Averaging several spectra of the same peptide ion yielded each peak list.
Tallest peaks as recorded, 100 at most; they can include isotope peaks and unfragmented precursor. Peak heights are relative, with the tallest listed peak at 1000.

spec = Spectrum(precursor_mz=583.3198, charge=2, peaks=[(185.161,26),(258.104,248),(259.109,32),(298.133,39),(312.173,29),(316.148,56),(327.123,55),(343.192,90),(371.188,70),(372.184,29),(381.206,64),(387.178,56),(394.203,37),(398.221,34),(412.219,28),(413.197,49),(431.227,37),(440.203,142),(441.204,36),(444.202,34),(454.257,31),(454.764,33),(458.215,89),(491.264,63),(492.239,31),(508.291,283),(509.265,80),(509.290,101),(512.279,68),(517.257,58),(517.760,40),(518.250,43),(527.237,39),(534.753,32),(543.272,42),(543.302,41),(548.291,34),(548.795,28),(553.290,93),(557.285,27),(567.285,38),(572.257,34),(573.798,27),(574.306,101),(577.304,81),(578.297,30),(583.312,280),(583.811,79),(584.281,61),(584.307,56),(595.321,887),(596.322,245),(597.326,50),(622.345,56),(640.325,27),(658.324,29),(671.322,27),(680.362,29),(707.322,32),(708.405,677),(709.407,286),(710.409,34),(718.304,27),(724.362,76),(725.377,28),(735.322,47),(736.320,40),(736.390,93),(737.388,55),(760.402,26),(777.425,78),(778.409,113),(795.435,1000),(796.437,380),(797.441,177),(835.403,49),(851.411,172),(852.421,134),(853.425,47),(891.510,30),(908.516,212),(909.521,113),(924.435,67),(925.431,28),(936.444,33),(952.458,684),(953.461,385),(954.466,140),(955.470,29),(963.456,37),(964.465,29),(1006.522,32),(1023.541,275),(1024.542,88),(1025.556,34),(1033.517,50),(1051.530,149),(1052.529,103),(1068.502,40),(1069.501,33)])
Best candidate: AADLSISPVHR - almost certain, 99%
Mods: none; Formula: C50H84N16O16; Monoisotopic mass: 1164.6251 Da; Stretches of unproven order: P8-V9, H10-R11
What each peak is:
- 258.10: b3
- 259.11: b3+i
- 298.13: int(DLS-H2O)
- 312.17: y2
- 316.15: int(DLS)
- 343.19: a4
- 371.19: b4
- 372.18: b4+i
- 387.18: int(ADLS)
- 398.22: y7²⁺
- 440.20: b5-H2O
- 441.20: b5-H2O+i
- 454.76: y8²⁺
- 458.22: b5
- 491.26: y4-NH3
- 508.29: y4
- 509.29: y4+i
- 512.28: y9²⁺
- 553.29: b6-H2O
- 574.31: parent-H2O²⁺
- 577.30: y5-H2O
- 578.30: y5-NH3
- 583.31: parent²⁺
- 583.81: parent²⁺+i
- 584.31: parent²⁺+2i
- 595.32: y5
- 596.32: y5+i
- 597.33: y5+2i
- 640.33: b7-H2O
- 658.32: b7
- 708.41: y6
- 709.41: y6+i
- 710.41: y6+2i
- 777.43: y7-H2O
- 778.41: y7-NH3
- 795.44: y7
- 796.44: y7+i
- 797.44: y7+2i
- 908.52: y8
- 909.52: y8+i
- 1006.52: y9-NH3
- 1023.54: y9
- 1024.54: y9+i
- 1025.56: y9+2i

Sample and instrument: Sample origin: Zea mays. Acquired with CID fragmentation.